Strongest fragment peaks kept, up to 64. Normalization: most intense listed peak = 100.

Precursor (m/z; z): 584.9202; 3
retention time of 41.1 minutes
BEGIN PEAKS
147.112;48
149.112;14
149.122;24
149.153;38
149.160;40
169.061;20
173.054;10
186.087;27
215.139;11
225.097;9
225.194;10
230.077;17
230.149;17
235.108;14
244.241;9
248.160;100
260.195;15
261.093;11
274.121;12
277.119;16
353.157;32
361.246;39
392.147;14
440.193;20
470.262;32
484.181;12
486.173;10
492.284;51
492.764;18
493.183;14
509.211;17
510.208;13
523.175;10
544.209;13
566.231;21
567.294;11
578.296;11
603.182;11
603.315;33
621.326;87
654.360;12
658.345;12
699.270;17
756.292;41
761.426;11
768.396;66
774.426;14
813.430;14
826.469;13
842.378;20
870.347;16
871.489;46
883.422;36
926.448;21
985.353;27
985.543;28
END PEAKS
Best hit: SQHSSGN[+0.9840]GNDFEMITK, probability 0.98
Theoretical neutral mass: 1751.7421 Da
Error: -1.9 ppm
Share of listed intensity explained: 58%
Protein match: Translocation protein SEC62 (SEC62, Q99442)
Location: 353-368
Measured neutral mass: 1751.739 Da
Fragment matches:
147.11	y1
248.16	y2
361.25	y3
492.28	y4
621.33	y5
768.40	y6
883.42	y7
353.16	b3
440.19	b4
699.27	b7
756.29	b8
985.35	b10
493.18	b10++
230.15	y2-H2O
603.32	y5-H2O
509.21	b5-H2O
566.23	b6-H2O
484.18	b10-H2O++
173.05	internal GN[+0.9840]
215.14	internal IT
225.10	internal HS
230.08	internal ND
261.09	internal EM
277.12	internal FE
392.15	internal DFE

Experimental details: The sample analysed here came from Homo sapiens. Recorded for this sample: material: retinal pigment epithelium, organelle-enriched fraction; clinical group: no AMD (Minnesota Grading System stage 1). Digestion of the proteins employed trypsin. Spectrometer: Orbitrap Fusion Lumos.